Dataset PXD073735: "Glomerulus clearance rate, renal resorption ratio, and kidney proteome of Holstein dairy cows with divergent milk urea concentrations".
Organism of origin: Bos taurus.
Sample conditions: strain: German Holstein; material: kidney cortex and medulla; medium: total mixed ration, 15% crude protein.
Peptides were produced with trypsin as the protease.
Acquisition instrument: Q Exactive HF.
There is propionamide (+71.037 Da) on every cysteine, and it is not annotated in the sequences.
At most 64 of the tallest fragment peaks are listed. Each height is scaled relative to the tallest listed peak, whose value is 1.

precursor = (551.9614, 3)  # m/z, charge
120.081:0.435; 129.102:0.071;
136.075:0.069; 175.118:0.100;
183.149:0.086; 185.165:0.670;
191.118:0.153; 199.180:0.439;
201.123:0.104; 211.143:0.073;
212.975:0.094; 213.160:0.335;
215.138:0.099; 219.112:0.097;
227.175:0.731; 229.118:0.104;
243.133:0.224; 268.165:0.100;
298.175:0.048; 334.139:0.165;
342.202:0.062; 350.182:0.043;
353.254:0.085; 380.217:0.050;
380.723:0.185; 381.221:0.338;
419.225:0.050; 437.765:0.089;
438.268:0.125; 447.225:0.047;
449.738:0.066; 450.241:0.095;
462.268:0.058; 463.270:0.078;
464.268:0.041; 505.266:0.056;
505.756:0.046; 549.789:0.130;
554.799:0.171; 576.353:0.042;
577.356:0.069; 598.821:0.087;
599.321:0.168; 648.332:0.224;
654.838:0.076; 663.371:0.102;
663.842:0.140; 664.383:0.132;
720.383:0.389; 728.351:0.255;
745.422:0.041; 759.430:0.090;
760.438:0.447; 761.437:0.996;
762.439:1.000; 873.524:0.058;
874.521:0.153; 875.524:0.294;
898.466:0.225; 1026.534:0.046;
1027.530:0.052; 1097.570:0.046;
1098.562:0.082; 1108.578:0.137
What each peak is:
y1 +R: 175.118
y6: 728.351
y8 +GL: 898.466
y8^2: 449.738
y10 +PL: 1108.578
y10^2: 554.799
b2 +FA: 219.112
b3 +D: 334.139
b4 +I: 447.225
a2: 191.118
imm F: 120.081
Suggested sequence: FADIVPLGLPHMTSR
Certainty: fairly high
Also possible: nothing close
Modifications: none
Elemental formula: C75H120N20O20S
Calculated mass: 1652.8708 Da
Precursor mass error: -5.1 ppm
Measured neutral mass: 1652.862 Da
Order not fixed by the main ion series: F1-A2, P6-L7, G8-L9, P10-S14